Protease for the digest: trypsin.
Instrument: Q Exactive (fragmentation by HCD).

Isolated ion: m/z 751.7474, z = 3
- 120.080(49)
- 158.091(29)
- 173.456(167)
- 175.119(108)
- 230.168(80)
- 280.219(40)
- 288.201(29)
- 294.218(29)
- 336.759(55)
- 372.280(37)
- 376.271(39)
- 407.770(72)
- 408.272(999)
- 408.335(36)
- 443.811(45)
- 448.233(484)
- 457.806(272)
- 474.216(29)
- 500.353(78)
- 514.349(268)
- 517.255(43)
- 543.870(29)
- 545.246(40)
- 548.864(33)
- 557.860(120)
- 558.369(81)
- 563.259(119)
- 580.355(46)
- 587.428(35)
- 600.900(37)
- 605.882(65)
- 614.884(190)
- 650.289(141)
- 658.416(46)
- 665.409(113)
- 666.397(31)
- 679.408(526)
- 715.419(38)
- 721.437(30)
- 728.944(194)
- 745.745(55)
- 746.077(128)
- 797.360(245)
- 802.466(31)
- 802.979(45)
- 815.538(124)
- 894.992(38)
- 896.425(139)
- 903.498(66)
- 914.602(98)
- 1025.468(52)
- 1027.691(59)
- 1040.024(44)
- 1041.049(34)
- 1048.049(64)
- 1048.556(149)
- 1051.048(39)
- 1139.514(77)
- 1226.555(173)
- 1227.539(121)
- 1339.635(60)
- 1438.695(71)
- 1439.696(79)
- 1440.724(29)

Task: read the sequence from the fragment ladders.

Precursor m/z = 751.7474, charge = 3+, neutral mass = 2252.220 Da.

y series (read from the C-terminus; start 19.018, water plus a proton):
y1 175.119: +156.101 = R
y2 288.201: +113.082 = L/I
y3 448.233: +160.032 = C(+57.02)
y4 563.259: +115.026 = a mass that would fit D
y5 650.289: +87.030 = S
y6 797.360: +147.071 = F
y7 896.425: +99.065 = V
y8 1025.468: +129.043 = E
y9 1139.514: +114.046 = N
y10 1226.555: +87.041 = S
y11 1339.635: +113.080 = L/I
y12 1438.695: +99.060 = V
The gap from the last y ion to the whole peptide (MH+) is 814.53, which corresponds to unidentified residues

Starting from a proton (1.007), the b series reads from the N-terminus:
b1 587.428: +586.421 = K(+229.16) with the terminal +229.16
b3 815.538: +228.110 = a gap, perhaps D + L/I, or E + V, or M + P
b4 914.602: +99.064 = V
b5 1027.691: +113.089 = L/I

Combined: [TMT6plex]-K[TMT6plex](228.110 Da)VLSNEVFS(115.026 Da)C[Carbamidomethyl]LR. These steps give only the mass of each gap. Read L as L or I.

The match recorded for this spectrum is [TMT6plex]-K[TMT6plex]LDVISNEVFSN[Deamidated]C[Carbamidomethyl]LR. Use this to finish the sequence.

- LD: calculated 228.111, observed 228.110
- N[Deamidated]: calculated 115.027, observed 115.026
Calculated mass 2252.224 Da; observed 2252.220 Da.

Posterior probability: 0.99
Ion assignments: 120.08 Imm-F | 158.09 y1-NH3 | 175.12 y1 | 230.17 cleaved tag | 288.20 y2 | 294.22 b1^2 | 408.27 b3^2 | 448.23 y3 | 457.81 b4^2 | 514.35 b5^2 | 545.25 y4-H2O | 548.86 b6-H2O^2 | 557.86 b6^2 | 563.26 y4 | 587.43 b1 | 605.88 b7-H2O^2 | 614.88 b7^2 | 650.29 y5 | 679.41 b8^2 | 728.94 b9^2 | 745.75 precursor-H2O^3 | 746.08 precursor-NH3^3 | 797.36 y6 | 802.47 b10^2 | 815.54 b3 | 894.99 b12-NH3^2 | 896.43 y7 | 903.50 b12^2 | 914.60 b4 | 1025.47 y8 | 1027.69 b5 | 1139.51 y9 | 1226.56 y10 | 1339.64 y11 | 1438.70 y12 | 1439.70 y12 iso1